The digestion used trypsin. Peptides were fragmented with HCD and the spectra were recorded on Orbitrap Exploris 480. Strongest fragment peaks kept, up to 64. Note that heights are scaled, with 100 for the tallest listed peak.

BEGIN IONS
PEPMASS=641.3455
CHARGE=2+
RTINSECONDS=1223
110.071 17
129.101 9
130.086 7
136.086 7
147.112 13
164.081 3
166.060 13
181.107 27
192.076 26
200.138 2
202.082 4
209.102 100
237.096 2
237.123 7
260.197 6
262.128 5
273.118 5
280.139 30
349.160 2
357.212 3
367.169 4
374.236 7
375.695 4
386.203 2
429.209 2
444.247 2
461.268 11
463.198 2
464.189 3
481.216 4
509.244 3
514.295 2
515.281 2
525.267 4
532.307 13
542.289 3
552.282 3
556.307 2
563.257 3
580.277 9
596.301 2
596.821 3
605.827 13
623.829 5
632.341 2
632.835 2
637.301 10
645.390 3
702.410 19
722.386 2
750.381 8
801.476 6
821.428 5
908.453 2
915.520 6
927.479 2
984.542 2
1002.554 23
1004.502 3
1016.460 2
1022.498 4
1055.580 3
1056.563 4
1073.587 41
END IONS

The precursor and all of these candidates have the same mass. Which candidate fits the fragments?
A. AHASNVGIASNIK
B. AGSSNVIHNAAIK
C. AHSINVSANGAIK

Option A: AHASNVGIASNIK.

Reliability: 99%
Peaks accounted for:
209.102 b_2
1073.587 y_11
280.139 b_3
181.107 a_2
1002.554 y_10
702.410 y_7
110.071 immonium H
605.827 y_12(2+)
532.307 y_5
147.112 y_1
461.268 y_4
637.301 b_7
129.101 y_1-H2O
580.277 b_6
750.381 b_8
130.086 y_1-NH3
374.236 y_3
260.197 y_2
915.520 y_9
801.476 y_8
262.128 b_3-H2O
273.118 int. ASN
821.428 b_9
367.169 b_4
481.216 b_5
1022.498 b_11
202.082 int. SN
1056.563 y_11-NH3
375.695 b_8(2+)
1055.580 y_11-H2O
645.390 y_6
464.189 b_5-NH3
596.821 y_12-H2O(2+)
357.212 y_3-NH3
563.257 b_6-NH3
552.282 a_6
722.386 a_8
515.281 y_5-NH3
632.341 prec-H2O(2+)
444.247 y_4-NH3
463.198 b_5-H2O
514.295 y_5-H2O
632.835 prec-NH3(2+)
908.453 b_10
386.203 int. IASN
984.542 y_10-H2O
349.160 b_4-H2O